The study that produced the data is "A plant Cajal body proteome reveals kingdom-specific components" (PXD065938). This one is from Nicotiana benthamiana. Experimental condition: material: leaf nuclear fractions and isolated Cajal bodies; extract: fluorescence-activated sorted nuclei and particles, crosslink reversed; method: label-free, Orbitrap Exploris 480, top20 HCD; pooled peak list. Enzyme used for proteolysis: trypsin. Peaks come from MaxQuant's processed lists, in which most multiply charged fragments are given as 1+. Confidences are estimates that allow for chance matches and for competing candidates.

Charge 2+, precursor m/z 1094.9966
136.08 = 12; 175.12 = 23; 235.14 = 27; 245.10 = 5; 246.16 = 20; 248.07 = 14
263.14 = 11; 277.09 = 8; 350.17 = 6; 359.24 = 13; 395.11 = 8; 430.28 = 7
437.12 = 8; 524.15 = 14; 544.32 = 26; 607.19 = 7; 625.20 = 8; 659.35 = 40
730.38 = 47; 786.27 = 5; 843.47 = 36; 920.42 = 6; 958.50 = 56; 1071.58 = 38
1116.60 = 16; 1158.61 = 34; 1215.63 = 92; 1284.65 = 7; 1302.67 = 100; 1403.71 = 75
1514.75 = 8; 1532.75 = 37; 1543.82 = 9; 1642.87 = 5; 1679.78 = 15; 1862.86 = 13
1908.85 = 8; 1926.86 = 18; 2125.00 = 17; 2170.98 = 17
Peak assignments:
- 175.12: y1
- 246.16: y2
- 359.24: y3
- 430.28: y4
- 544.32: y5
- 659.35: y6
- 730.38: y7
- 843.47: y8
- 958.50: y9
- 1071.58: y10
- 1158.61: y11
- 1215.63: y12
- 1302.67: y13
- 1403.71: y14
- 1532.75: y15
- 1679.78: y16
- 920.42: y17++
- 1926.86: y18
- 263.14: b2
- 350.17: b3
- 786.27: b6
- 1284.65: y13-H2O
- 1514.75: y15-H2O
- 1862.86: y18-CH4SO
- 1908.85: y18-H2O
- 235.14: a2
- 248.07: internal-SC[+57.0215]
- 277.09: internal-M[+15.9949]E
- 395.11: internal-SC[+57.0215]M[+15.9949]
- 437.12: internal-C[+57.0215]M[+15.9949]E
- 524.15: internal-SC[+57.0215]M[+15.9949]E
- 136.08: immonium Y
Matches: {"YVSC[+57.0215]M[+15.9949]ETSGSLDLADNALAR": "99%"}
Precursor mass error: +0.5 ppm; Explained intensity: 91%; Cleavages seen: 18 of 19; Observed mass: 2187.979 Da; Residues the ladder does not order: Y1-V2